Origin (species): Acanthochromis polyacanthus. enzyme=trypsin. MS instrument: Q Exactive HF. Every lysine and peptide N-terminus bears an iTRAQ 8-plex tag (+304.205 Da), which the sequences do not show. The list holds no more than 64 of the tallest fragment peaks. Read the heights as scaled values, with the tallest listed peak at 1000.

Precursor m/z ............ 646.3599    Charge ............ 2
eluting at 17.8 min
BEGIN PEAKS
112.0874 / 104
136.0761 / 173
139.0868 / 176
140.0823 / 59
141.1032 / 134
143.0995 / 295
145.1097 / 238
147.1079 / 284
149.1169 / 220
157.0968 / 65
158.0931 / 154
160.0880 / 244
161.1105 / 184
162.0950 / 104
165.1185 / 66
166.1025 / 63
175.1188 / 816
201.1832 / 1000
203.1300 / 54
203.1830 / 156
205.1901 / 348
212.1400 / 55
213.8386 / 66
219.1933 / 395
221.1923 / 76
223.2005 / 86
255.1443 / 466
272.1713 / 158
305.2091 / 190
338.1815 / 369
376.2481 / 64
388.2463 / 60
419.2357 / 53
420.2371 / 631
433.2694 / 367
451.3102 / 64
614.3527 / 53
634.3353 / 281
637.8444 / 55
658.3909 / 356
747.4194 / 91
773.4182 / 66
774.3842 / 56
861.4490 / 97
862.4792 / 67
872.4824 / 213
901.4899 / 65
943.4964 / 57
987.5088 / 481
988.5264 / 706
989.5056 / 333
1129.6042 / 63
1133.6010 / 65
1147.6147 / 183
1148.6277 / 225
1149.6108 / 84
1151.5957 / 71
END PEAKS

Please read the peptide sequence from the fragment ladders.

From precursor m/z 646.3599 and charge 2+, the neutral mass comes to 1290.705 Da.

y ions: C-terminus first, starting mass water plus a proton (19.018):
y1 175.1188: +156.1010 = R
y2 272.1713: +97.0525 = P
y(n) 658.3909: +386.2196 = a gap (residues unknown)
y(n) 773.4182: +115.0273 = D
y(n) 872.4824: +99.0642 = V
Subtracting the last y ion from MH+: 419.23 = D with the terminal +304.21

Starting from a proton (1.007), the b series reads from the N-terminus:
b1 420.2371: +419.2298 = D with the terminal +304.21
b3 634.3353: +214.0982 = maybe D + V; order not shown
b4 747.4194: +113.0841 = L/I

Between the cleavages of b 747.4194 and y 272.1713, by the precursor mass: 273.13 = maybe S + W; order not shown

The steps fix DVDL<273.13>PR, where a mass stands for residues that they leave open. Each L may be isoleucine.

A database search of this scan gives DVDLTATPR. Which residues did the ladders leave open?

Gap 273.13 -> TAT (273.132)
Whole peptide: calculated 1290.709 Da, measured 1290.705.

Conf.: firm, 99%
Assignments: 112.0874 is R-NH3 immonium | 158.0931 is y1-NH3 | 175.1188 is y1 | 255.1443 is y2-NH3 | 272.1713 is y2 | 420.2371 is b1 | 634.3353 is b3 | 637.8444 is p-NH3(2+) | 658.3909 is y6 | 747.4194 is b4 | 773.4182 is y7 | 872.4824 is y8 | 901.4899 is b6-H2O